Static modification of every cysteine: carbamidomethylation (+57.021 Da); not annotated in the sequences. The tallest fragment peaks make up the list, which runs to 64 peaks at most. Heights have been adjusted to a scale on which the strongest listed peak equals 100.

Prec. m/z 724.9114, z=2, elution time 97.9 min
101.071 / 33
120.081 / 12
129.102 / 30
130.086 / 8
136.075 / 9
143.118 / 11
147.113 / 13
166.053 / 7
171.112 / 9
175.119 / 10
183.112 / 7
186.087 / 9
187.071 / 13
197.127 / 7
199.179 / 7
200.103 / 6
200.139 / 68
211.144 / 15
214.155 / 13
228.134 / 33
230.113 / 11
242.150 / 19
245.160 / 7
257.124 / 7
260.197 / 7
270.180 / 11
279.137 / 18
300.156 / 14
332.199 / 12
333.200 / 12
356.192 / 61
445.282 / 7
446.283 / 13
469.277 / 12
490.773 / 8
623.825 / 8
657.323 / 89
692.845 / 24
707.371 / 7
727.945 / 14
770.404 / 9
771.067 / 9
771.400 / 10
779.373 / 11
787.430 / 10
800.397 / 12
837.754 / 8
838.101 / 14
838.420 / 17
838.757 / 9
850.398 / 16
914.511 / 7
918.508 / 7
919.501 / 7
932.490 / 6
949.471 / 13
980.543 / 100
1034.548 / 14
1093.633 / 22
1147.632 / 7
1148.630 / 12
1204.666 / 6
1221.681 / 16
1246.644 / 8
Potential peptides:
* NIQLPLIPYYSK [0.99]
Elemental formula: C70H109N15O18 | Theoretical neutral mass: 1447.8075 Da | Share of listed intensity explained: 55% | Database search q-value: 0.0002 | Neutral mass: 1447.808 Da | Order not shown by the fragments: N1-I2, P5-L6, P8-S11
Ion assignments: {"imm(Q)": 101.071, "y1-H2O": 129.102, "y1-NH3": 130.086, "imm(Y)": 136.075, "y1": 147.113, "a2": 200.139, "internal LP": 211.144, "internal IQ-CO": 214.155, "b2": 228.134, "internal IQ": 242.150, "b3": 356.192, "b4": 469.277, "y8++": 490.773, "y5": 657.323, "y6": 770.404, "y8": 980.543, "y9": 1093.633, "y10-NH3": 1204.666, "y10": 1221.681}

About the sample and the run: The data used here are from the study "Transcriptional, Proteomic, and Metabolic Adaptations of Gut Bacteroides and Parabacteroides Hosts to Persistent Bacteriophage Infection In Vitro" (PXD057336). Digestion of the proteins employed trypsin. The measurements used Orbitrap Exploris 480 as the mass spectrometer and HCD for fragmentation.